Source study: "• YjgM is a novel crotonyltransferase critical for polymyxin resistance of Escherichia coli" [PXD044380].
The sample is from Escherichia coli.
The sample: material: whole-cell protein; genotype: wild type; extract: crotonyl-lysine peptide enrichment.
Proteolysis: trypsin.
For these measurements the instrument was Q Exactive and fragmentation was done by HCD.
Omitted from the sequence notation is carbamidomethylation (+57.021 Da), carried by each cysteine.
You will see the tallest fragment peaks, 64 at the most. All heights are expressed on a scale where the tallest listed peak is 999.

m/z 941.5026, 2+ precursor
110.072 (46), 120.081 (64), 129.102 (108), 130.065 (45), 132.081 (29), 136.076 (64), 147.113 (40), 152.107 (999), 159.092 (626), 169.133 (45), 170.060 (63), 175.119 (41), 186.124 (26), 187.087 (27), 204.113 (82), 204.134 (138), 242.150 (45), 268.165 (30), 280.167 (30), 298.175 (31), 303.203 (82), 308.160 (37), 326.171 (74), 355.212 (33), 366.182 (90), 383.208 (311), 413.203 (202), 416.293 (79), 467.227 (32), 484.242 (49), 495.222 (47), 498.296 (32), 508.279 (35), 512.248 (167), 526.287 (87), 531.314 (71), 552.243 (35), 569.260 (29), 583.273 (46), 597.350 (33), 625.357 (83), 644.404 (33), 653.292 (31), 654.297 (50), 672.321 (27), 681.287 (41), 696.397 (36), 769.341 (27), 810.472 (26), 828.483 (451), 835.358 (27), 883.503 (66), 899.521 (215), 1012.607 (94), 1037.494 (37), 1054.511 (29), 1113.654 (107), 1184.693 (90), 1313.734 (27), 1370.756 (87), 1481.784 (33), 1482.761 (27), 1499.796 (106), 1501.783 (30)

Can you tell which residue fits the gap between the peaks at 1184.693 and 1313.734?
They sit 129.041 apart, and that matches glutamate (E) (residue mass 129.043).

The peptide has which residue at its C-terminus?
Lysine (K).

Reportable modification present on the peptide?
Modified: yes (crotonylation on K2).

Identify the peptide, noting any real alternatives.
WK[+68.0262]EGEATLAPSLDLVGK (confidence 99%)

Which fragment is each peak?
m/z 147.11: y1 +K
m/z 204.13: y2 +G
m/z 303.20: y3 +V
m/z 531.31: y5 +DL
m/z 644.40: y6 +L
m/z 828.48: y8 +PS
m/z 899.52: y9 +A
m/z 1012.61: y10 +L
m/z 1113.65: y11 +T
m/z 1184.69: y12 +A
m/z 1313.73: y13 +E
m/z 1370.76: y14 +G
m/z 1499.80: y15 +E
m/z 383.21: b2 +WK[+68.0262]
m/z 512.25: b3 +E
m/z 1054.51: b9
m/z 129.10: y1-18
m/z 186.12: y2-18
m/z 810.47: y8-18
m/z 498.30: y10-17^2
m/z 1481.78: y15-18
m/z 1482.76: y15-17
m/z 366.18: b2-17
m/z 495.22: b3-17
m/z 552.24: b4-17
m/z 681.29: b5-17
m/z 1037.49: b9-17
m/z 355.21: a2
m/z 280.17: PSL-18 internal
m/z 298.18: PSL internal
m/z 308.16: K[+68.0262]E-18 internal
m/z 326.17: K[+68.0262]E internal
m/z 413.20: PSLD internal
m/z 526.29: PSLDL internal
m/z 625.36: PSLDLV internal
m/z 159.09: immonium W